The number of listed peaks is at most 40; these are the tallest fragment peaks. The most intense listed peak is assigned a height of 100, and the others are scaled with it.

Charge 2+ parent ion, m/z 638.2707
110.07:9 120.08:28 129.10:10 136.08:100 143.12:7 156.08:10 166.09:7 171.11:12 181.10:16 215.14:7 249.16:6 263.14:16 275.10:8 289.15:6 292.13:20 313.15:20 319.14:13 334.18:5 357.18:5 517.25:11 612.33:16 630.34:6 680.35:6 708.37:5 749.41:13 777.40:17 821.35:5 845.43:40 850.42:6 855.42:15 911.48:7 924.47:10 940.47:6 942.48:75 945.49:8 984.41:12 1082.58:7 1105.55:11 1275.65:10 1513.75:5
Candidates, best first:
- YQYMEEIYH	0.99
Formula: C59H78N12O18S | Calculated mass: 1274.5278 Da | Precursor error: -0.7 ppm | Matched intensity: 30% | Backbone bonds with an ion: 4 of 8
Annotation: {"y1": 156.08, "y2": 319.14, "y6": 821.35, "y7": 984.41, "b2": 292.13, "b2-NH3": 275.10, "imm H": 110.07, "imm Y": 136.08}

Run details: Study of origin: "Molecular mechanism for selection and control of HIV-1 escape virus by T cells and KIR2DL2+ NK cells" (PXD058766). The study's record names Homo sapiens and Human immunodeficiency virus 1. Note that the peptides were measured with no protease digestion. Instrument of acquisition: Q Exactive HF.